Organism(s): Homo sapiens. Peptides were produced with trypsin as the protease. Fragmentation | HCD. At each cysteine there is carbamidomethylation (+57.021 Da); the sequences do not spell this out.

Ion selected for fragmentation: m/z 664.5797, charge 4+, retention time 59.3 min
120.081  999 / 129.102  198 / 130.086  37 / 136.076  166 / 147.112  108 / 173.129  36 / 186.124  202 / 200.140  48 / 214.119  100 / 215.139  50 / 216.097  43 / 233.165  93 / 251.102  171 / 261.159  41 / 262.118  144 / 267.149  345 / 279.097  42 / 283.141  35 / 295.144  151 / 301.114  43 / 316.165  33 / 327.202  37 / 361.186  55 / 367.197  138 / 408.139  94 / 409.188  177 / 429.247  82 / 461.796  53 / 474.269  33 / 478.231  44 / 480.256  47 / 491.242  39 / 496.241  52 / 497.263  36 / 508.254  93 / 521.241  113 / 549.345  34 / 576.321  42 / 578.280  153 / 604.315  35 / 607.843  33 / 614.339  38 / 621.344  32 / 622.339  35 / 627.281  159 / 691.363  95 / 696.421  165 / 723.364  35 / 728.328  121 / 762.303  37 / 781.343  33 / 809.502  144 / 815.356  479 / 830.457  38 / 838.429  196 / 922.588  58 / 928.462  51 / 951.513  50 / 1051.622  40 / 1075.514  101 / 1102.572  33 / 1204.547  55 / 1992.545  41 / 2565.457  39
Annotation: 147.11 (y1 +K), 367.20 (y3 +GY), 496.24 (y4 +E), 627.28 (y5 +M), 728.33 (y6 +T), 815.36 (y7 +S), 1075.51 (y9 +FI), 1204.55 (y10 +E), 723.36 (y12(2+) +KI), 295.14 (b2 +FF), 409.19 (b3 +N), 508.25 (b4 +V), 621.34 (b5 +L), 129.10 (y1-H2O), 130.09 (y1-NH3), 478.23 (y4-H2O), 604.32 (b5-NH3), 267.15 (a2), 480.26 (a4), 186.12 (int(GK)), 214.12 (int(NV)), 215.14 (int(LT)), 216.10 (int(TN)), 233.17 (int(FI-CO)), 261.16 (int(FI)), 262.12 (int(FN)), 327.20 (int(NVL)), 361.19 (int(FNV)), 474.27 (int(FNVL)), 120.08 (imm(F)), 136.08 (imm(Y))
Call: FFNVLTTNTDGKIEFISTMEGYK [very strong, 99%]
Modifications: none
Chemical formula: C121H183N27O38S
Theoretical neutral mass: 2654.2938 Da
Error: -1.5 ppm
Organism: Homo sapiens
Measured neutral mass: 2654.290 Da
Residues the ladder does not order: T6-G11, K12-I13, F15-I16, G21-Y22